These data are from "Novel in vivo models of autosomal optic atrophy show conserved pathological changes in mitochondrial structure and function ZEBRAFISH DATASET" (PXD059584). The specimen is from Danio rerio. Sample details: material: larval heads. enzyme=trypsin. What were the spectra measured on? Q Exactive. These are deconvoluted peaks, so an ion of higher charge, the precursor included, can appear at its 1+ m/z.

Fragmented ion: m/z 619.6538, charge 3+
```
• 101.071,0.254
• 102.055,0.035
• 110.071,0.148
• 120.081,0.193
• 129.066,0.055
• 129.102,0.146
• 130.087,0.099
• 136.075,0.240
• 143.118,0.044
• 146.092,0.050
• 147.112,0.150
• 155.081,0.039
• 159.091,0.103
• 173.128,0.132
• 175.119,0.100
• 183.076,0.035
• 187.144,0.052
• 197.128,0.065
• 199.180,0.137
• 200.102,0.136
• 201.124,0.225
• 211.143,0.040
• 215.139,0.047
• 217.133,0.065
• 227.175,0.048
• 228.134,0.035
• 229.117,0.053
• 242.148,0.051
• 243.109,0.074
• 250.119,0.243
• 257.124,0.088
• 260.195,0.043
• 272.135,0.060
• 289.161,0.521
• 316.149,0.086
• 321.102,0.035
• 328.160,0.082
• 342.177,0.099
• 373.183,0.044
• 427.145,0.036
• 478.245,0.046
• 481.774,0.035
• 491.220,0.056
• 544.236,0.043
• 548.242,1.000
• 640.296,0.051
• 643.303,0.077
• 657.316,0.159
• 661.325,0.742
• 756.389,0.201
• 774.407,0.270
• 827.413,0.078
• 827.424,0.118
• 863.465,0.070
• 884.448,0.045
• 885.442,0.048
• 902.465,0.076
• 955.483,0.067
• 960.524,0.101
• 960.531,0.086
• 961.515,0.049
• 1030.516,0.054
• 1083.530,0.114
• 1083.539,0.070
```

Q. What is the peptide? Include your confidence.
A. ISDVNQVAQQLLGSDNR - secure, 99%

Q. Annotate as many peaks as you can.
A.
548.242 y5
661.325 y6
289.161 y2
774.407 y7
101.071 Q immonium
201.124 b2
756.389 b7
657.316 b6
199.180 int LL-CO
200.102 int AQ
173.128 a2
827.424 b8
175.119 y1
342.177 int VNQ
257.124 int QQ
316.149 b3
328.160 int AQQ
902.465 y8
243.109 int NQ
1083.539 b10
955.483 b9
272.135 y2-NH3
491.220 y4
1030.516 y9
640.296 b6-NH3
242.148 int QL
885.442 y8-NH3
227.175 int LL
228.134 int QV

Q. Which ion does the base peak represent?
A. The ion observed at m/z 548.242 is y5. It represents the last 5 residues (GSDNR), charge 1+.

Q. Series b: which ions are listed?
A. b2, b3, b6, b7, b8, b9 and b10.

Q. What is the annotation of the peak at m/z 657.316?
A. At m/z 657.316: b6, corresponding to the first 6 residues (ISDVNQ), charge 1+.

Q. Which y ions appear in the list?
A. y1, y2, y4, y5, y6, y7, y8 and y9.